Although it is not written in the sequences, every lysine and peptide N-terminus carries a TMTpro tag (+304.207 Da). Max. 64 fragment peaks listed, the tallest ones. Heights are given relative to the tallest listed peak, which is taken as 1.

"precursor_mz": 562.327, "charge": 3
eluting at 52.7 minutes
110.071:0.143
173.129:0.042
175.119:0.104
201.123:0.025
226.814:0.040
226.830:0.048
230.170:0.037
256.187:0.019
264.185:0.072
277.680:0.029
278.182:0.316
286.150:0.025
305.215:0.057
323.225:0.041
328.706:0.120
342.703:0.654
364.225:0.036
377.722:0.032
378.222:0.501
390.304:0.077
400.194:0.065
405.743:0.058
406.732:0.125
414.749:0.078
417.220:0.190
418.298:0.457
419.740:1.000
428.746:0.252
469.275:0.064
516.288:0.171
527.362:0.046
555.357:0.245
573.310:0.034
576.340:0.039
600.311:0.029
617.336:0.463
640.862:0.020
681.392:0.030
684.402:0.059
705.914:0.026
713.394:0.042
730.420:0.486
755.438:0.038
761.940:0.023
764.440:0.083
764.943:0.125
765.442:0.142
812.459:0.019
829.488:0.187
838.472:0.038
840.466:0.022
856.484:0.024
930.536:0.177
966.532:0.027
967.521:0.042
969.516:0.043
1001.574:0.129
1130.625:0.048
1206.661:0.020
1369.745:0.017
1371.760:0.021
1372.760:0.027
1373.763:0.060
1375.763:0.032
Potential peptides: {"IHEATVLTVGGQR": "99%"}
Mods: only the fixed ones
Molecular formula: C67[13C]7H126N20[15N]2O22
Calculated monoisotopic mass: 1683.9593 Da
Backbone bonds with an ion: 10 of 12
Protein match: Bdellovibrio beta-sandwich domain-containing protein (Bd1044, Q6MP24)
Position in protein: 100-112
Taxon: Bdellovibrio bacteriovorus
Order not shown by the fragments: G10-Q12
Labelled peaks: 419.740: b5-H2O(2+) | 342.703: b3(2+) | 378.222: b4(2+) | 730.420: y7 | 617.336: y6 | 418.298: b1 | 278.182: b2(2+) | 428.746: b5(2+) | 555.357: b2 | 417.220: y4 | 829.488: y8 | 930.536: y9 | 516.288: y5 | 110.071: imm(H) | 1001.574: y10 | 406.732: y8-NH3(2+) | 175.119: y1 | 390.304: a1 | 400.194: y4-NH3 | 469.275: b6-H2O(2+) | 684.402: b3 | 305.215: tag ion | 1130.625: y11 | 527.362: a2 | 173.129: internal TV-CO | 713.394: y7-NH3 | 576.340: b8-H2O(2+) | 755.438: b4 | 838.472: b5-H2O | 600.311: y6-NH3 | 286.150: y2-NH3 | 201.123: internal TV | 856.484: b5 | 812.459: y8-NH3

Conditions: Derived from Bdellovibrio bacteriovorus HD100. Sample details: strain: HD100 and K-12 MG1655; material: cell pellet; genotype: wild type; medium: Ca/HEPES buffer. Digestion: trypsin. Spectra from Orbitrap Fusion Lumos.